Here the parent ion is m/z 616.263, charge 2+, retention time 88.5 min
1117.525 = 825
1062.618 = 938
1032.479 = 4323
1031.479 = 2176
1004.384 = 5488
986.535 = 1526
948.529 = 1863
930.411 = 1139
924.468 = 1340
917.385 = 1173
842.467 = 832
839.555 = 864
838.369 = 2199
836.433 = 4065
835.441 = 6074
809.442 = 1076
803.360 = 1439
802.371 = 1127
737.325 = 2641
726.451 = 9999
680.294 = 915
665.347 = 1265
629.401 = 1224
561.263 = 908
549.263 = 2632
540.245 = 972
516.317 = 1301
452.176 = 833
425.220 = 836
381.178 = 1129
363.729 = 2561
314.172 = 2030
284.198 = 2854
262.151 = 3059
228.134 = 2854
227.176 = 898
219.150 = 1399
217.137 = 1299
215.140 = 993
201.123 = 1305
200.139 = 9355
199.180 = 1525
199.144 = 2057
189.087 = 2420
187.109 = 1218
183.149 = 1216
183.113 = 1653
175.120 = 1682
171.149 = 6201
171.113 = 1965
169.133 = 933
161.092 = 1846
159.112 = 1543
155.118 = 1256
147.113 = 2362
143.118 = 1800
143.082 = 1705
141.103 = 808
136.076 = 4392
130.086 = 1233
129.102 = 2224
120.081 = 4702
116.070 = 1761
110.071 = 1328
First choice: NISC[Methylthio]EVDMFK [fairly confident, 90%]
PTMs: methylthio (MMTS) blocking on C4
Molecular formula: C51H82N12O17S3
Matched intensity: 22%
Cleavages seen: 4 of 9
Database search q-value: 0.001
Taxon: Rattus norvegicus
Neutral mass: 1230.511 Da
Matched peaks:
1117.525 = 825 "?"
1062.618 = 938 "?"
1032.479 = 4323 "?"
1031.479 = 2176 "?"
1004.384 = 5488 "y8"
986.535 = 1526 "?"
948.529 = 1863 "?"
930.411 = 1139 "?"
924.468 = 1340 "?"
917.385 = 1173 "?"
842.467 = 832 "?"
839.555 = 864 "?"
838.369 = 2199 "?"
836.433 = 4065 "?"
835.441 = 6074 "?"
809.442 = 1076 "?"
803.360 = 1439 "?"
802.371 = 1127 "?"
737.325 = 2641 "?"
726.451 = 9999 "?"
680.294 = 915 "?"
665.347 = 1265 "?"
629.401 = 1224 "?"
561.263 = 908 "?"
549.263 = 2632 "?"
540.245 = 972 "y4"
516.317 = 1301 "?"
452.176 = 833 "?"
425.220 = 836 "y3"
381.178 = 1129 "?"
363.729 = 2561 "?"
314.172 = 2030 "?"
284.198 = 2854 "?"
262.151 = 3059 "?"
228.134 = 2854 "b2"
227.176 = 898 "?"
219.150 = 1399 "?"
217.137 = 1299 "?"
215.140 = 993 "?"
201.123 = 1305 "?"
200.139 = 9355 "a2"
199.180 = 1525 "?"
199.144 = 2057 "?"
189.087 = 2420 "?"
187.109 = 1218 "?"
183.149 = 1216 "?"
183.113 = 1653 "?"
175.120 = 1682 "?"
171.149 = 6201 "?"
171.113 = 1965 "?"
169.133 = 933 "?"
161.092 = 1846 "?"
159.112 = 1543 "?"
155.118 = 1256 "?"
147.113 = 2362 "y1"
143.118 = 1800 "?"
143.082 = 1705 "?"
141.103 = 808 "?"
136.076 = 4392 "?"
130.086 = 1233 "y1-NH3"
129.102 = 2224 "y1-H2O"
120.081 = 4702 "imm(F)"
116.070 = 1761 "?"
110.071 = 1328 "?"

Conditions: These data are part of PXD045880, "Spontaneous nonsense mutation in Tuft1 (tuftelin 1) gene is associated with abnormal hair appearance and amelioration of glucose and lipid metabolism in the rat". organism=Rattus norvegicus. Proteins were subjected to digestion with trypsin. Mass spectrometer: Orbitrap Exploris 480. Fragmentation method: HCD.